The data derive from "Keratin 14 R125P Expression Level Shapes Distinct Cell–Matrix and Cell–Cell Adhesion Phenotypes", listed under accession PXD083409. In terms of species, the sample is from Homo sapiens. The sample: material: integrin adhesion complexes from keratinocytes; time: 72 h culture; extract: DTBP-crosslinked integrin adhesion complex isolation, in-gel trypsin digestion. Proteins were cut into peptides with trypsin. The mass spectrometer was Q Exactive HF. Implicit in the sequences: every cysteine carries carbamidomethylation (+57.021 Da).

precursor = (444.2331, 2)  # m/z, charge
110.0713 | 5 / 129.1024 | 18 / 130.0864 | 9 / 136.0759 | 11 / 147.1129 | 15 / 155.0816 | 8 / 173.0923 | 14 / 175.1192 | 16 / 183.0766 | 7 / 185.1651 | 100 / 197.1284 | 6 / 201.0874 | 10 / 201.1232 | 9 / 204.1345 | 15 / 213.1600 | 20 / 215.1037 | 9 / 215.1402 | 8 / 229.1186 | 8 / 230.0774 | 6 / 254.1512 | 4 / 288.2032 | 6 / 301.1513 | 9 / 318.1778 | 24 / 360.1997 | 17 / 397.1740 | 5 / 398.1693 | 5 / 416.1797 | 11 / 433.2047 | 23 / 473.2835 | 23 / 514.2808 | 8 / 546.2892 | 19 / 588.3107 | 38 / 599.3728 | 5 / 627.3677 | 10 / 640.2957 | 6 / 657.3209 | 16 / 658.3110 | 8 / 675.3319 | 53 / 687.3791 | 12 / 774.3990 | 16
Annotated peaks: 175.1192 is y1, 360.1997 is y3, 473.2835 is y4, 588.3107 is y5, 687.3791 is y6, 201.0874 is b2, 183.0766 is b2-H2O, 397.1740 is b4-H2O, 173.0923 is a2
Peptide call: EAVDLANR - high, 99%
Mods: none
Molecular formula: C36H62N12O14
Calculated mass: 886.4508 Da
Error: +0.9 ppm
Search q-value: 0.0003
Neutral mass: 886.452 Da